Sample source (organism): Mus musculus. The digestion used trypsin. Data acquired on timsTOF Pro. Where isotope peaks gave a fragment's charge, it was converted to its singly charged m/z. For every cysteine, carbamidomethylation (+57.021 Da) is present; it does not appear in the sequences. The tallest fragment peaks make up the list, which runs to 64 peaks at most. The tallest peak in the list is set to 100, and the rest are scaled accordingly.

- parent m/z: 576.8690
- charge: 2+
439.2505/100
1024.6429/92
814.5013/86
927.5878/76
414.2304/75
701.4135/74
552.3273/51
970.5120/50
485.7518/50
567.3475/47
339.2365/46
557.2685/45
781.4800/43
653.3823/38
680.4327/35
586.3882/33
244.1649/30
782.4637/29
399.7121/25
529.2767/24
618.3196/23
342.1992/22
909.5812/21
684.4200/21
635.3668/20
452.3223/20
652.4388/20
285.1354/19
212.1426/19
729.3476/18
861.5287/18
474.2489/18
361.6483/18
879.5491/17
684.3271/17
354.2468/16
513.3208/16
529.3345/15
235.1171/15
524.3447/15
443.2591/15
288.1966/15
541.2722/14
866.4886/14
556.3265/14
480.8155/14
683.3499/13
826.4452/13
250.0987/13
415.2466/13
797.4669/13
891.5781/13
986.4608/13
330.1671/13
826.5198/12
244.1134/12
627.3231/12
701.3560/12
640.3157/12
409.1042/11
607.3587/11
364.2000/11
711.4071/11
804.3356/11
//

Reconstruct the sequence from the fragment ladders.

The precursor at m/z 576.8690 with charge 2+ has a neutral mass of 1151.723 Da.

y series, read from the C-terminus, beginning at water plus a proton (19.018):
y2 244.1649: +225.1471 = possibly K + P (order not shown)
y 586.3882: +342.2233 = an unread stretch
y 701.4135: +115.0253 = D
y 814.5013: +113.0878 = L/I
y 927.5878: +113.0865 = L/I
y 1024.6429: +97.0551 = P
Gap between the last y ion and the whole peptide (MH+): 128.09 = K

b series from the N-terminal end, starting value H+ (1.007):
b 339.2365: +338.2292 = an unread stretch
b 452.3223: +113.0858 = L/I
b 567.3475: +115.0252 = D
b 680.4327: +113.0852 = L/I
b 781.4800: +101.0473 = T
b 909.5812: +128.1012 = K
MH+ less water exceeds the last b ion by 225.14, corresponding to possibly K + P (order not shown)

The steps fix KPLLDLTK{225.1471}, where a mass stands for residues that they leave open. L = Leu or Ile.

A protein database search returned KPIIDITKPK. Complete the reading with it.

Gap 225.1471 -> PK (225.148)
Peptide mass: 1151.728 Da (calculated).

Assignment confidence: 99%
Ions assigned: 244.16 = y(2); 586.39 = y(5); 701.41 = y(6); 814.50 = y(7); 927.59 = y(8); 1024.64 = y(9); 339.24 = b(3); 452.32 = b(4); 567.35 = b(5); 680.43 = b(6); 781.48 = b(7); 909.58 = b(8); 354.25 = y(3)-H2O; 797.47 = y(7)-NH3; 891.58 = b(8)-H2O; 652.44 = a(6); 330.17 = int DIT; 342.20 = int IID; 439.25 = int PIID; 653.38 = int PIIDIT